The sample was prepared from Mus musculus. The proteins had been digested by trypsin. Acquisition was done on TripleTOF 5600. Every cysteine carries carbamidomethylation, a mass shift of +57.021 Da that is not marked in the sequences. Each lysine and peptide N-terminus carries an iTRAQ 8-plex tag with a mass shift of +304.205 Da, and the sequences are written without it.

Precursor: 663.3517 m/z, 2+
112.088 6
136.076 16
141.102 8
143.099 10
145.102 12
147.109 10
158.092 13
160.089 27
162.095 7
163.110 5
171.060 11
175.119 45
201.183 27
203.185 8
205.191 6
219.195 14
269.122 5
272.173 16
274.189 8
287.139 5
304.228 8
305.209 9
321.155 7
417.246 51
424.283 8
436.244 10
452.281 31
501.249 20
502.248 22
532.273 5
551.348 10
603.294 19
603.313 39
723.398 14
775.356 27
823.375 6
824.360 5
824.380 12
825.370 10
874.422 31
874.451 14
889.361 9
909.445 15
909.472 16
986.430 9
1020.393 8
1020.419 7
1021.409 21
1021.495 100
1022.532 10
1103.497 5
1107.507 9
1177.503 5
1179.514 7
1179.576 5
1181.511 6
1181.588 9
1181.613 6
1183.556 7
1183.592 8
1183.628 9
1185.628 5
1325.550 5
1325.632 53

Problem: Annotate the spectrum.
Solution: 112.088 immonium R-NH3, 158.092 y1-NH3, 175.119 y1, 287.139 y2-NH3, 417.246 y3, 424.283 a1, 452.281 b1, 532.273 y4, 551.348 b2, 603.313 y5, 723.398 b4, 775.356 y7, 874.422 y8, 909.472 b6, 1022.532 b7

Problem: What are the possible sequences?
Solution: FVGDADLER
Chance of being right: 0.99
Could also be: none found

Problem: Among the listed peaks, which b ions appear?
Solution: b1, b2, b4, b6 and b7.

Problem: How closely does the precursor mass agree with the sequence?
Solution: Calculation gives m/z 663.3538, hence an error of -3.1 ppm.